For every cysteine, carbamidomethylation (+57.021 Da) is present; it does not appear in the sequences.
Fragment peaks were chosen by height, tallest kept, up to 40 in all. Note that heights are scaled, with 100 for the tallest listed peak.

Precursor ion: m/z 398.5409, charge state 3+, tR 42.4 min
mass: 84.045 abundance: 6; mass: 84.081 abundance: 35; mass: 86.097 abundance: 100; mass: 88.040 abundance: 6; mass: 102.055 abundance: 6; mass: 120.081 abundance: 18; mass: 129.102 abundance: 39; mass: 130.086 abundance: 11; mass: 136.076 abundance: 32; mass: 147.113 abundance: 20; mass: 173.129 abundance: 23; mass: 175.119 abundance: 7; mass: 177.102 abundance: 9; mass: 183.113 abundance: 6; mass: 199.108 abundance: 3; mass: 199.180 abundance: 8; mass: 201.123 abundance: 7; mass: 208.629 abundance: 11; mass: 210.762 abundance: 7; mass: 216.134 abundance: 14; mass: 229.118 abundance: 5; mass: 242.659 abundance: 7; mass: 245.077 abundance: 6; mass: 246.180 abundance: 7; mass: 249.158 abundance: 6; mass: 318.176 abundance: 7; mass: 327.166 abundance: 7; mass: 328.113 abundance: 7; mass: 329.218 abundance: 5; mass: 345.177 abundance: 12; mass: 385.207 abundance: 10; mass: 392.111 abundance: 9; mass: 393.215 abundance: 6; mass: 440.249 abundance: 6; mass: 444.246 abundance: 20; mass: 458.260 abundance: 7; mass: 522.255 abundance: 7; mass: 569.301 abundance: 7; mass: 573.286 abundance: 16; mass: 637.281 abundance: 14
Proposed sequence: SKEVLDEM[Oxidation]VK
Est. probability: 99%
Modifications: oxidation on M8
Error: -0.1 ppm
Bonds covered: 8 of 9
Order taken from the database: S1-K2
Ion assignments:
84.045 imm. E-H2O
84.081 imm. K-NH3
86.097 imm. L/I
88.040 imm. D
102.055 imm. E
129.102 y1-H2O
130.086 y1-NH3
147.113 y1
199.108 b2-NH3
201.123 EV-CO internal
216.134 b2
229.118 EV internal
245.077 DE internal
246.180 y2
327.166 b3-H2O
329.218 y3-CH4SO
345.177 b3
392.111 DEM[Oxidation] internal
393.215 y3
444.246 b4
458.260 y4-CH4SO
522.255 y4
573.286 y5-CH4SO
637.281 y5

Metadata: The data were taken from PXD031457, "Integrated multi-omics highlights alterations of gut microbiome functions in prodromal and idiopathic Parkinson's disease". Digestion enzyme: trypsin. Spectrometer: Q Exactive HF.